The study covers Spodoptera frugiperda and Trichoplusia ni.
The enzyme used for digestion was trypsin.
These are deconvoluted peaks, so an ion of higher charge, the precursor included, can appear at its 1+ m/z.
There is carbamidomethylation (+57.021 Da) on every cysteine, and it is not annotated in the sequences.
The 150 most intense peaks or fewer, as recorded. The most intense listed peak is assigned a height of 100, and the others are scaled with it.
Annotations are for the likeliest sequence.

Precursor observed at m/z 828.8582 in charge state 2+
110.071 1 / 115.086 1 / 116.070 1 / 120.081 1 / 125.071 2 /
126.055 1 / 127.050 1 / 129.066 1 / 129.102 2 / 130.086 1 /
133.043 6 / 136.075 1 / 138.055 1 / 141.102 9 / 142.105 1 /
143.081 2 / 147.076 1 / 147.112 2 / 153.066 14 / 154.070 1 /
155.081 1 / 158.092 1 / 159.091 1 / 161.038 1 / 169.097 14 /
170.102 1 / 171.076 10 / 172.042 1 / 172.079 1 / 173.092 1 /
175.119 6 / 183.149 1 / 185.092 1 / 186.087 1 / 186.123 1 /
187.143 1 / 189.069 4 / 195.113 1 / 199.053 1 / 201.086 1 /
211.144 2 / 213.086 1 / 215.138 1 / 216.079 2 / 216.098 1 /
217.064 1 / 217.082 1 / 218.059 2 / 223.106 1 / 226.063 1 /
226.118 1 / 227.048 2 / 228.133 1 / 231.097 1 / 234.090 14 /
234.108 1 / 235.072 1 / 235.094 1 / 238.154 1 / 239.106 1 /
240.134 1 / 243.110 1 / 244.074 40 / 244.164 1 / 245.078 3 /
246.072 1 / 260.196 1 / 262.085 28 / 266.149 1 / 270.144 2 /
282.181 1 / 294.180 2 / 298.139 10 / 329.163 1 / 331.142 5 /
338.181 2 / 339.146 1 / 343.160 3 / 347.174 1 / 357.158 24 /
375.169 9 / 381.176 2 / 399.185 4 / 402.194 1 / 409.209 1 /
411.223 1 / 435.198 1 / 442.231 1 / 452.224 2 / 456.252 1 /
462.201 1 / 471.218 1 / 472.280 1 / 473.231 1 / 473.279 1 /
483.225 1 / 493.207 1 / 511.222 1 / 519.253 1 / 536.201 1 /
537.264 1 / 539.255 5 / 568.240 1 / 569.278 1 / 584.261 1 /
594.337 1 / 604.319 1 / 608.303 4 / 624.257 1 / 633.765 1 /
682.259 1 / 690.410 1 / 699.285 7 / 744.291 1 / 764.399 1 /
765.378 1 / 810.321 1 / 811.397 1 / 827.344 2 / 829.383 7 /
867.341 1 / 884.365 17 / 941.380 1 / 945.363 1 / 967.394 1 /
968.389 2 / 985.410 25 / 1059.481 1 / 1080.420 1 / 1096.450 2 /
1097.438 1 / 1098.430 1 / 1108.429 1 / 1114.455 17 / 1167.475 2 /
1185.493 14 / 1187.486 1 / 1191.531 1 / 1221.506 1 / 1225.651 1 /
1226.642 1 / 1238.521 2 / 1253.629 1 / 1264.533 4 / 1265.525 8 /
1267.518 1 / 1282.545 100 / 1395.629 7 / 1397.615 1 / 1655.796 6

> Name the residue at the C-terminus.
R (arginine).

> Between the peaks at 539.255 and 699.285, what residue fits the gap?
The peaks are 160.030 apart, matching cysteine (C) with carbamidomethylation with residue mass 160.031.

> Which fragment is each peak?
175.119: y1 | 338.181: y2 | 452.224: y3 | 539.255: y4 | 699.285: y5 | 884.365: y7 | 985.410: y8 | 493.207: y8²⁺ | 1114.455: y9 | 1185.493: y10 | 1282.545: y11 | 1395.629: y12 | 262.085: b2 | 375.169: b3 | 158.092: y1-NH3 | 435.198: y3-NH3 | 682.259: y5-NH3 | 810.321: y6-NH3 | 867.341: y7-NH3 | 967.394: y8-H2O | 968.389: y8-NH3 | 1096.450: y9-H2O | 1097.438: y9-NH3 | 1167.475: y10-H2O | 1264.533: y11-H2O | 1265.525: y11-NH3 | 244.074: b2-H2O | 357.158: b3-H2O | 1187.486: b11-H2O | 133.043: a1 | 234.090: a2 | 347.174: a3 | 141.102: internal PA-CO | 169.097: internal PA | 173.092: internal AE-CO | 183.149: internal LP-CO | 186.087: internal GQ | 187.143: internal TL-CO | 201.086: internal AE | 211.144: internal LP | 213.086: internal ET-H2O | 215.138: internal TL | 231.097: internal ET | 282.181: internal LPA | 298.139: internal PAE | 399.185: internal PAET | 411.223: internal LPAE | 136.075: imm(Y) | 142.105: internal PA-CO M+1 | 170.102: internal PA M+1 | 235.094: a2 M+1 | 245.078: b2-H2O M+1

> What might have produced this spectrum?
CTLPAETGQCSNYR, probability 99%

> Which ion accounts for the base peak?
The ion y11 accounts for m/z 1282.545: the last 11 residues (PAETGQCSNYR), charge 1+.

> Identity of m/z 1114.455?
The peak at m/z 1114.455 comes from y9, that is, the last 9 residues (ETGQCSNYR), charge 1+.

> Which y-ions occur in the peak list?
y1, y2, y3, y4, y5, y7, y8, y9, y10, y11 and y12.